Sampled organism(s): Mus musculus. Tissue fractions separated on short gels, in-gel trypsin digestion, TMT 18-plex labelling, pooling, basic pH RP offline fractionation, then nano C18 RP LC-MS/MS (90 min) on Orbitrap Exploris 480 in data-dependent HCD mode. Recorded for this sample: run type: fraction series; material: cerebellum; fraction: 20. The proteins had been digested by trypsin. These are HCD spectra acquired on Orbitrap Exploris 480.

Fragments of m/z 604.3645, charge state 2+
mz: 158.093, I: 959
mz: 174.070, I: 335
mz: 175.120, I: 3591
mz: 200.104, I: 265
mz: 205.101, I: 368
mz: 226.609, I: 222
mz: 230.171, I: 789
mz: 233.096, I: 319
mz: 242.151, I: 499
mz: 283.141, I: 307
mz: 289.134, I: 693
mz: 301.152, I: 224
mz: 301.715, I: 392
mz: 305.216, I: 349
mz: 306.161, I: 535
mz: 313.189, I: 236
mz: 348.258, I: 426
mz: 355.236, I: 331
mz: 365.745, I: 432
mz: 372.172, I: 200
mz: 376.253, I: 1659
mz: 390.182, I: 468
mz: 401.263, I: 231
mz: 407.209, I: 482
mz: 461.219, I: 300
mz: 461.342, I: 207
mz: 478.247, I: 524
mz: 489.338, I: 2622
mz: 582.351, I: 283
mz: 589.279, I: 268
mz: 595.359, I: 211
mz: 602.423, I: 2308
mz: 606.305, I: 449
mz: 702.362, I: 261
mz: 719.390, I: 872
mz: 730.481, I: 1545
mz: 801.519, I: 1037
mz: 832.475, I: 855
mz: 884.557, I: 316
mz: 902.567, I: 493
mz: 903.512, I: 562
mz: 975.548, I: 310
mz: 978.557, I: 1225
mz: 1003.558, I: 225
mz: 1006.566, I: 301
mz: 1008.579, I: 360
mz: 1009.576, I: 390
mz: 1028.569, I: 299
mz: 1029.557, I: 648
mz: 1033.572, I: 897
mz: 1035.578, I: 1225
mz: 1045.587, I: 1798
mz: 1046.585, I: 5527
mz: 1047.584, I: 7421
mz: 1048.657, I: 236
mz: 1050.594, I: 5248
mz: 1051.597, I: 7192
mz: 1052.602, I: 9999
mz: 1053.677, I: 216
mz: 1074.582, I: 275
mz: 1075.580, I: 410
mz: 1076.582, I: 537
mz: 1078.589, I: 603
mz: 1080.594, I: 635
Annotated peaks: y1-NH3 (158.093), y1 (175.120), int(QAT-H2O) (283.141), y2-NH3 (289.134), int(QAT) (301.152), tag ion (305.216), y2 (306.161), int(LQA) (313.189), a1 (348.258), int(ILQ) (355.236), b1 (376.253), y3-NH3 (390.182), y3 (407.209), y4-NH3 (461.219), a2 (461.342), y4 (478.247), b2 (489.338), y5-NH3 (589.279), precursor-H2O^2 (595.359), b3 (602.423), y5 (606.305), y6-NH3 (702.362), y6 (719.390), b4 (730.481), b5 (801.519), y7 (832.475), b6-H2O (884.557), b6 (902.567)
Peptide call: [TMTpro]-AILQATMR, 0.99
Mods: a TMTpro tag on the N-terminus
Theoretical neutral mass: 1206.7079 Da
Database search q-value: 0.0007
Source protein: Aminoacyl tRNA synthase complex-interacting multifunctional protein 1 (Aimp1, P31230)
Location: 36-43
Order taken from the database: none